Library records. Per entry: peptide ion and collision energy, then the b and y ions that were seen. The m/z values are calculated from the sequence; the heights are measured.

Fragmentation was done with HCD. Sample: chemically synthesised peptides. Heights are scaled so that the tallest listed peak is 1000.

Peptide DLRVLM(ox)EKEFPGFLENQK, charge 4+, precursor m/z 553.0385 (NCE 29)
147.113 Th / 136 y(1)
229.118 Th / 76 b(2)
275.171 Th / 55 y(2)
316.174 Th / 324 y(5)^2
385.219 Th / 72 b(3)
389.214 Th / 243 y(3)
389.708 Th / 116 y(6)^2
466.745 Th / 39 y(8)^2
484.288 Th / 51 b(4)
518.257 Th / 864 y(4)
565.797 Th / 82 b(9)^2
597.372 Th / 123 b(5)
631.341 Th / 691 y(5)
639.332 Th / 419 b(10)^2
716.369 Th / 1000 b(12)^2
744.407 Th / 151 b(6)
778.409 Th / 145 y(6)
789.903 Th / 493 b(13)^2
835.431 Th / 109 y(7)
846.445 Th / 44 b(14)^2
873.450 Th / 93 b(7)

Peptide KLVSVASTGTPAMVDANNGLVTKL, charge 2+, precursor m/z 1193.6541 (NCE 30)
242.186 Th / 142 b(2)
260.197 Th / 296 y(2)
341.255 Th / 386 b(3)
361.245 Th / 308 y(3)
428.287 Th / 215 b(4)
460.313 Th / 256 y(4)
527.355 Th / 635 b(5)
598.392 Th / 607 b(6)
630.419 Th / 135 y(6)
685.424 Th / 244 b(7)
744.461 Th / 173 y(7)
786.472 Th / 370 b(8)
843.493 Th / 236 b(9)
858.504 Th / 202 y(8)
907.459 Th / 297 b(19)^2
929.541 Th / 409 y(9)
944.541 Th / 1000 b(10)
1044.568 Th / 283 y(10)
1112.631 Th / 129 b(12)
1128.107 Th / 95 b(23)^2
1129.607 Th / 220 y(23)^2
1143.637 Th / 161 y(11)
1243.672 Th / 105 b(13)
1274.677 Th / 107 y(12)
1342.740 Th / 99 b(14)
1442.767 Th / 570 y(14)

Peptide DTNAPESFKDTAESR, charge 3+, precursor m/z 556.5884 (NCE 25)
217.082 Th / 138 b(2)
262.151 Th / 49 y(2)
331.125 Th / 86 b(3)
391.194 Th / 17 y(3)
402.162 Th / 85 b(4)
403.704 Th / 11 y(7)^2
462.231 Th / 20 y(4)
477.238 Th / 15 y(8)^2
520.754 Th / 58 y(9)^2
563.278 Th / 26 y(5)
585.275 Th / 40 y(10)^2
633.802 Th / 1000 y(11)^2
669.320 Th / 394 y(12)^2
678.305 Th / 39 y(6)
726.342 Th / 762 y(13)^2
776.866 Th / 6 y(14)^2
806.400 Th / 15 y(7)
953.469 Th / 13 y(8)
1040.501 Th / 20 y(9)
1169.543 Th / 5 y(10)
1266.596 Th / 9 y(11)

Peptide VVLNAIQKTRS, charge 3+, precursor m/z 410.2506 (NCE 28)
106.050 Th / 2 y(1)
199.144 Th / 128 b(2)
262.151 Th / 13 y(2)
310.180 Th / 6 y(5)^2
363.199 Th / 48 y(3)
366.722 Th / 27 y(6)^2
402.240 Th / 92 y(7)^2
459.262 Th / 256 y(8)^2
491.294 Th / 72 y(4)
497.308 Th / 3 b(5)
515.804 Th / 1000 y(9)^2
565.338 Th / 336 y(10)^2
619.352 Th / 185 y(5)
732.436 Th / 88 y(6)
803.473 Th / 92 y(7)
917.516 Th / 62 y(8)

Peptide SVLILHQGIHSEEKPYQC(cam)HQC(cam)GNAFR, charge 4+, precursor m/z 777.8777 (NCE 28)
175.119 Th / 120 y(1)
187.108 Th / 659 b(2)
300.192 Th / 833 b(3)
413.276 Th / 375 b(4)
426.693 Th / 77 y(7)^2
495.222 Th / 157 y(8)^2
526.360 Th / 86 b(5)
549.825 Th / 72 b(10)^2
707.358 Th / 128 b(18)^3
716.643 Th / 112 y(17)^3
722.383 Th / 115 b(13)^2
724.320 Th / 296 y(6)
769.325 Th / 715 y(12)^2
773.344 Th / 289 y(19)^3
786.431 Th / 114 b(14)^2
816.031 Th / 192 y(20)^3
833.372 Th / 114 y(13)^2
852.378 Th / 151 y(7)
861.717 Th / 799 y(21)^3
899.412 Th / 1000 y(22)^3
937.106 Th / 691 y(23)^3
974.801 Th / 812 y(24)^3
1005.931 Th / 316 y(16)^2
1074.460 Th / 140 y(17)^2

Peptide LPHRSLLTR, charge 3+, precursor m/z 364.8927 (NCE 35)
175.119 Th / 760 y(1)
276.167 Th / 59 y(2)
373.238 Th / 115 y(6)^2
441.767 Th / 1000 y(7)^2
490.293 Th / 803 y(8)^2
502.335 Th / 61 y(4)
589.367 Th / 97 y(5)
591.336 Th / 55 b(5)